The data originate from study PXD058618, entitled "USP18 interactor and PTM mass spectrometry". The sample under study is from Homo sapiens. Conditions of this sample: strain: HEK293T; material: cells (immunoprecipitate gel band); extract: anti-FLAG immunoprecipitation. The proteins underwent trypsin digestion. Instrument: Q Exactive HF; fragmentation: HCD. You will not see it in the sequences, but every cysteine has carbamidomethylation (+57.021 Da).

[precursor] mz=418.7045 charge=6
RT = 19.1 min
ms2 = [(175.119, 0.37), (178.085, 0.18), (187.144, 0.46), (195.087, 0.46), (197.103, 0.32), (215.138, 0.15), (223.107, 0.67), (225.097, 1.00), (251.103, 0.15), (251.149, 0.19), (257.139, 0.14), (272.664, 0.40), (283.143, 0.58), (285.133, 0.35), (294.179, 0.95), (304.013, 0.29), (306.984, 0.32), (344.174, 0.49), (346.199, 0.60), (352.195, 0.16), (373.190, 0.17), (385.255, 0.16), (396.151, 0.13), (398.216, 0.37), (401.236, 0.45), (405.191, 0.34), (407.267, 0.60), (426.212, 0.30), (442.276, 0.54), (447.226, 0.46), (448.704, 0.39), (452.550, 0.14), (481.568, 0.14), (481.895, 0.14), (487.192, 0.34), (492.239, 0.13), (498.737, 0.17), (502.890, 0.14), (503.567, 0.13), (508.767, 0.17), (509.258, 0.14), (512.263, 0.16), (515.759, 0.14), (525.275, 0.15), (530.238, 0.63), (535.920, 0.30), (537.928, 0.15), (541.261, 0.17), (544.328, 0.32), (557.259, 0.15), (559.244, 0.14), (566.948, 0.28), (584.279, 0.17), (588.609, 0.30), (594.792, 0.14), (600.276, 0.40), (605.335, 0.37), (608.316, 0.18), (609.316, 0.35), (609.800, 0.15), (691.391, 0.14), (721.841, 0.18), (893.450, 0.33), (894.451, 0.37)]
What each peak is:
y4++	272.664
a2+	283.143
y2+	294.179
y8+++	344.174
y5++	346.199
FHL internal	398.216
y3+	407.267
y7++	447.226
HSDF internal	487.192
y8++	515.759
PGDLTG internal	541.261
y4+	544.328
y10++	594.792
y16+++	609.316
y5+	691.391
y7+	893.450
y7+ iso1	894.451
Best hit: FYSHM[Oxidation]VRPGDLTGHSDFHLFK
Assignment confidence: good
Mods: oxidation on M5
Elemental formula: C115H163N31O31S
Mass error: -0.7 ppm
Matched intensity: 35%
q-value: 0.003
Protein match: Eukaryotic translation initiation factor 4E type 2 (EIF4E2, O60573)
Location: 97-117
Organism: Homo sapiens
Stretches of unproven order: F1-M5, V6-L11, T12-G13, S15-D16, F20-K21